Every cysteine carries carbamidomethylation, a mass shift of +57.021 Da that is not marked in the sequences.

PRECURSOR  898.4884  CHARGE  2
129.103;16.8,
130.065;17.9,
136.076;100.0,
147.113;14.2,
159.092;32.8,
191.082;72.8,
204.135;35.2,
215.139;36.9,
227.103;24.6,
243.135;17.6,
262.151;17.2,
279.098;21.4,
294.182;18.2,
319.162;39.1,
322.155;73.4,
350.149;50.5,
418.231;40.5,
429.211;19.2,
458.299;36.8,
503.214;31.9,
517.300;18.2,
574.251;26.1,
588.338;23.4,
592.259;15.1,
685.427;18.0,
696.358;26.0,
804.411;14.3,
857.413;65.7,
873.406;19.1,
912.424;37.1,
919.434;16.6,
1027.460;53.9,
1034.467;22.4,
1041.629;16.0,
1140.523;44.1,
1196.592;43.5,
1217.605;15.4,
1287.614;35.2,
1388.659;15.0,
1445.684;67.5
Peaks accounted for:
129.103	y1-18
147.113	y1
458.299	y4
1041.629	y9
Hits:
- NPESDLVEIVEIPTLK 0.60
Likely co-fragmented peptide: YWGTFLDSESSDLFK, 2+, precursor 897.91. Ions: y2 294.182, b2 350.149, y6 696.358, y9 1027.460, y11 1287.614, y12 1388.659, y13 1445.684

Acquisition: In terms of species, the sample is from Segatella baroniae B14. Recorded for this sample: strain: B14; material: cells; medium: M2-B. Peptides were generated by digestion with trypsin. Mass spectrometer: Q Exactive HF. Fragmentation method: HCD.